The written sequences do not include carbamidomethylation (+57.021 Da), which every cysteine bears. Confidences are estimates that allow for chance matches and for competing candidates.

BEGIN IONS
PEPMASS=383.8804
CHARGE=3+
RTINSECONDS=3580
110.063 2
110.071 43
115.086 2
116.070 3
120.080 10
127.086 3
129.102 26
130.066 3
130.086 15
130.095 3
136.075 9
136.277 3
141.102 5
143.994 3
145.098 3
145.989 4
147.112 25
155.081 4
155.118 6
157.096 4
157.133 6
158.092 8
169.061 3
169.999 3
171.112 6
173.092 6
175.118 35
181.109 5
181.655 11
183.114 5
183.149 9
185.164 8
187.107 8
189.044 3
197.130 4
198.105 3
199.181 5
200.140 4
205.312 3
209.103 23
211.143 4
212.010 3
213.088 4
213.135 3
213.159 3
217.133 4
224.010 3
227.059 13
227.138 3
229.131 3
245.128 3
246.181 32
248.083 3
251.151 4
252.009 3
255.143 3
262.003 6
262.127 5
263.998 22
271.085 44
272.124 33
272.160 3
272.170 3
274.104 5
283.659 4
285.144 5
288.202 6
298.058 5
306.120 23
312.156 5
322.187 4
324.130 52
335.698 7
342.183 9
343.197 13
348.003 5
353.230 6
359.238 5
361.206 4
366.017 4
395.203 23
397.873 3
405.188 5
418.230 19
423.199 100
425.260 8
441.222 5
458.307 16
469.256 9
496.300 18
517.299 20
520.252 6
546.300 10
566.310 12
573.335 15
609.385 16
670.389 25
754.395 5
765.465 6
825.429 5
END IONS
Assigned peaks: {"immonium H": 110.071, "y1-H2O": 129.102, "y1-NH3": 130.086, "y1": 147.112, "y3^2": 181.109, "b2": 209.103, "y2": 246.181, "int(VGD)": 272.124, "b3-H2O": 306.120, "int(DVP)": 312.156, "b3": 324.130, "y3-H2O": 343.197, "y3": 361.206, "a4": 395.203, "b4-H2O": 405.188, "y4": 418.230, "b4": 423.199, "y5": 517.299, "b5": 520.252}
Peptide matches:
#1 HADVPIVGDVK: 99%
Modifications: none
Molecular formula: C51H84N14O16
Calculated mass: 1148.6190 Da
Mass error: +0.3 ppm
Intensity explained: 46%
Cleavages seen: 9 of 10
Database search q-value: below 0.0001
Order not fixed by the main ion series: H1-A2

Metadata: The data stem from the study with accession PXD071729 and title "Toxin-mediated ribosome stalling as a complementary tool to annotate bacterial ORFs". Sample from Mycobacterium tuberculosis H37Rv. Enzyme: trypsin. Tandem mass spectra were obtained on Orbitrap Eclipse.